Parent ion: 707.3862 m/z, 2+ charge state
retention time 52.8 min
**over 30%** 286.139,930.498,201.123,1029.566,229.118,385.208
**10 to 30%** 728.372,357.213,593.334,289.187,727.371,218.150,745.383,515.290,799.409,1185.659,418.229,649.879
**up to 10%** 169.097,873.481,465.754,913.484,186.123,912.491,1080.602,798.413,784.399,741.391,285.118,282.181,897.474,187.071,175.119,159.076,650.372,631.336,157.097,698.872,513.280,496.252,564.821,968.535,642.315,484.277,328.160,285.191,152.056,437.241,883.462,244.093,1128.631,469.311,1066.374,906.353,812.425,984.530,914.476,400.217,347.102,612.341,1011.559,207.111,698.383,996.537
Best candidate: DLGVVGKNNVEAAK, high, 99%
PTMs: none | Molecular formula: C60H104N18O21 | Calculated mass: 1412.7623 Da | Explained intensity: 77% | Protein match: Large ribosomal subunit protein uL18 (rplR, Q5LW42)
Peak assignments: 157.097 [int(GV)]; 186.123 [int(GK)]; 201.123 [a2]; 218.150 [y2]; 229.118 [b2]; 285.191 [int(VGK)]; 286.139 [b3]; 289.187 [y3]; 328.160 [int(NNV)]; 357.213 [a4]; 385.208 [b4]; 400.217 [y4-H2O]; 418.229 [y4]; 437.241 [y8^2+]; 465.754 [y9^2+]; 484.277 [b5]; 515.290 [y10^2+]; 564.821 [y11^2+]; 593.334 [y12^2+]; 631.336 [y6]; 649.879 [y13^2+]; 698.383 [precursor-H2O^2+]; 698.872 [precursor-NH3^2+]; 727.371 [y7-H2O]; 745.383 [y7]; 873.481 [y8]; 897.474 [b9]; 912.491 [y9-H2O]; 930.498 [y9]; 996.537 [b10]; 1011.559 [y10-H2O]; 1029.566 [y10]; 1128.631 [y11]; 1185.659 [y12]

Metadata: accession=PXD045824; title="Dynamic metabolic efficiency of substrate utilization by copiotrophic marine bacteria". The study covers Alteromonas macleodii and Ruegeria pomeroyi DSS-3. Experimental condition: strain: DSS-3; material: cells; medium: acetate. Cleavage enzyme: trypsin. The experiment used Orbitrap Fusion as its mass spectrometer.